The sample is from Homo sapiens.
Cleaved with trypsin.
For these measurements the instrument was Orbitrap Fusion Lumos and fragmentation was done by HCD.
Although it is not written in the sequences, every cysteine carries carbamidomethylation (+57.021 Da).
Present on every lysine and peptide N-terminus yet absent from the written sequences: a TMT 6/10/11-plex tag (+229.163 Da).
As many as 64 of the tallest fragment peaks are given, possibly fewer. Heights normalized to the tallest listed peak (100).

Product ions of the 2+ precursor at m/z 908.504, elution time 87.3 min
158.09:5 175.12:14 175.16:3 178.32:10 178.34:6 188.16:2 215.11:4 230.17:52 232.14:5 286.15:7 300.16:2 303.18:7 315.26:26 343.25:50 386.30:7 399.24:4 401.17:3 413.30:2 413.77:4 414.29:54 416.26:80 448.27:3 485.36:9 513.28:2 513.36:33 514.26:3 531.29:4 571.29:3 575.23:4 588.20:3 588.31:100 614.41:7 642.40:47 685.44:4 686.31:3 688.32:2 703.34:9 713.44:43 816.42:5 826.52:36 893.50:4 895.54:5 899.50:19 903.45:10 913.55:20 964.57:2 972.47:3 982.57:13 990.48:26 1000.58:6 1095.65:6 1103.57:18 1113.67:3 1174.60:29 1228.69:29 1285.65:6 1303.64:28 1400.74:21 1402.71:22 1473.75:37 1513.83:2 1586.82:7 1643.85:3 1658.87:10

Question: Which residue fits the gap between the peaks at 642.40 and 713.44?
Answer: The peaks are 71.04 apart, matching alanine (A) with residue mass 71.04.

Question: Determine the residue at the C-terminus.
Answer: Arginine, i.e. R.

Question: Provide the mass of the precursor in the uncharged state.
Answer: From (m/z − 1.00728) × 2 we get 1814.993 Da.

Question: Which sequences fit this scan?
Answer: LAVEALSSLDGDLAGR, probability 99%

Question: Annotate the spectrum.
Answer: [(588.31, "y6"), (416.26, "y4"), (414.29, "b2"), (230.17, "cleaved tag"), (343.25, "b1"), (642.40, "b4"), (713.44, "b5"), (1473.75, "y15"), (826.52, "b6"), (513.36, "b3"), (1174.60, "y12"), (1228.69, "b10"), (1303.64, "y13"), (315.26, "a1"), (990.48, "y10"), (1402.71, "y14"), (1400.74, "b12"), (913.55, "b7"), (899.50, "precursor-18^2"), (1103.57, "y11"), (175.12, "y1"), (982.57, "b8-18"), (903.45, "y9"), (485.36, "a3"), (703.34, "y7"), (286.15, "y3-17"), (614.41, "a4"), (386.30, "a2"), (303.18, "y3"), (1000.58, "b8"), (1095.65, "b9-18"), (1285.65, "y13-18"), (816.42, "y8"), (895.54, "b7-18"), (158.09, "y1-17"), (232.14, "y2"), (215.11, "y2-17"), (399.24, "y4-17"), (531.29, "y5"), (685.44, "a5"), (514.26, "y5-17"), (401.17, "int(LDGD)"), (1113.67, "b9"), (686.31, "y7-17"), (571.29, "y6-17"), (972.47, "y10-18"), (300.16, "int(AVE)"), (1513.83, "b13"), (513.28, "y5-18")]

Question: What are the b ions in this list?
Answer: b1, b2, b3, b4, b5, b6, b7, b8, b9, b10, b12 and b13.

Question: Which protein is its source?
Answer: Creatine kinase B-type (CKB, P12277), residues 157 to 172.